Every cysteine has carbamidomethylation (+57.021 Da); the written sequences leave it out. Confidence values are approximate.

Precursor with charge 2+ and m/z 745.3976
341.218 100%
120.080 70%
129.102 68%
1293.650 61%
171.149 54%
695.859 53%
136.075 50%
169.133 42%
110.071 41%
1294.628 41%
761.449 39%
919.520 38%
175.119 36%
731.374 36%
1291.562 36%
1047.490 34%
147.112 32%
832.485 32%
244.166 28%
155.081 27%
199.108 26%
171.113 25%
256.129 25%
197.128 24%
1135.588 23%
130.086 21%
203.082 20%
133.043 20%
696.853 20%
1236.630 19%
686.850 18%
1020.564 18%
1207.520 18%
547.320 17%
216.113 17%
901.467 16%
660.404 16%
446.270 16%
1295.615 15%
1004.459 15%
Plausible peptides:
#1 VPGTS[Formyl]TSATLTGLTR, highly likely, 85%
Modified residues: formylation on S5
Chemical formula: C62H108N18O24
Bond coverage: 12 of 14
Order taken from the database: G12-T14
Matched peaks: 169.133 (a2); 175.119 (y1); 197.128 (b2); 256.129 (internal PGT); 446.270 (y4); 547.320 (y5); 660.404 (y6); 686.850 (y14-H2O(2+)); 695.859 (y14(2+)); 761.449 (y7); 832.485 (y8); 919.520 (y9); 1020.564 (y10); 1135.588 (y11); 1236.630 (y12); 1293.650 (y13)

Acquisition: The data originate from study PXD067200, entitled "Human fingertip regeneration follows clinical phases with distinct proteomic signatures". Source organism: Homo sapiens. Recorded for this sample: material: wound fluid; clinical group: fingertip amputation wound; treatment: silicone finger cap. Cleaved with trypsin. Instrument of acquisition: Q Exactive HF.